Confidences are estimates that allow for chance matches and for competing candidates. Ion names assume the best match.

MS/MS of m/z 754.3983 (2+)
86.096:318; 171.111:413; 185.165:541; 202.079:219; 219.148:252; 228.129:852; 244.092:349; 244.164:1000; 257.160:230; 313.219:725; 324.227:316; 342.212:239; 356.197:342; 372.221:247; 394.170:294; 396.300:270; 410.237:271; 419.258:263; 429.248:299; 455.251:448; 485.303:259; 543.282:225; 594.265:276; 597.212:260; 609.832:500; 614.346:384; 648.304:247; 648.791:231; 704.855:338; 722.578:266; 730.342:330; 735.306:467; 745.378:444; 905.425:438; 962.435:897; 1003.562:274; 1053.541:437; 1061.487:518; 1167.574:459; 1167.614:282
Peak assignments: y(2) (244.164), y(3) (372.221), y(4) (485.303), y(5) (614.346), y(10) (1167.574), y(13)++ (704.855), b(2) (171.111), b(3) (228.129), b(6) (543.282), b(8)-NH3 (730.342), prec-H2O++ (745.378), immonium L/I (86.096)
Putative peptide: VAGIN(deam)SGFFELQPK, highly likely
Chemical formula: C70H106N16O21; Theoretical neutral mass: 1506.7718 Da; Mass error: +6.8 ppm; Intensity explained: 34%; Bonds covered: 9 of 13; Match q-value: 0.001

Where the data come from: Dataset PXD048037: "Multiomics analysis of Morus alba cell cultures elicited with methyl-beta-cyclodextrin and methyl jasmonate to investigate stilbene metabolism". The sample derives from Morus alba. Sample details: material: suspension culture cells; extract: total protein, phenol extraction, tryptic digest; time: 72 h. Protease: trypsin. Setup: 6550 iFunnel Q-TOF LC/MS, CID.